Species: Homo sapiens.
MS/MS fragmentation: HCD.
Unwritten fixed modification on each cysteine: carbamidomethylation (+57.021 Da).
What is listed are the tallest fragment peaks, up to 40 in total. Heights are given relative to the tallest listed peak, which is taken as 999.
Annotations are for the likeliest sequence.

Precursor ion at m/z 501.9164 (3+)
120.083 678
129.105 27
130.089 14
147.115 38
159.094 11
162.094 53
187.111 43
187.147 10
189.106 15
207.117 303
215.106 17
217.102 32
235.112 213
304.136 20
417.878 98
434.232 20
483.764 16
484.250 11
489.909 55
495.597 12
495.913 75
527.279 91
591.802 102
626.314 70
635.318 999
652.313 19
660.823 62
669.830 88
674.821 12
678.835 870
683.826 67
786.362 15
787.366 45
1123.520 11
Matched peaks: 483.76 is y8 2+, 527.28 is y9 2+ +S, 591.80 is y10 2+ +E, 635.32 is y11 2+ +S, 678.84 is y12 2+ +S, 626.31 is y11-H2O 2+, 669.83 is y12-H2O 2+, 495.91 is precursor-H2O 3+, 120.08 is F immonium
Match: FSSESTRSYRRGA
Estimated confidence: probable
PTMs: none
Calculated monoisotopic mass: 1502.7226 Da
Share of listed intensity explained: 71%
Source protein: Arf-GAP with SH3 domain, ANK repeat and PH domain-containing protein 3 (ASAP3, Q8TDY4)
Residues: 848-860
Protein's organism: Homo sapiens
Observed mass: 1502.727 Da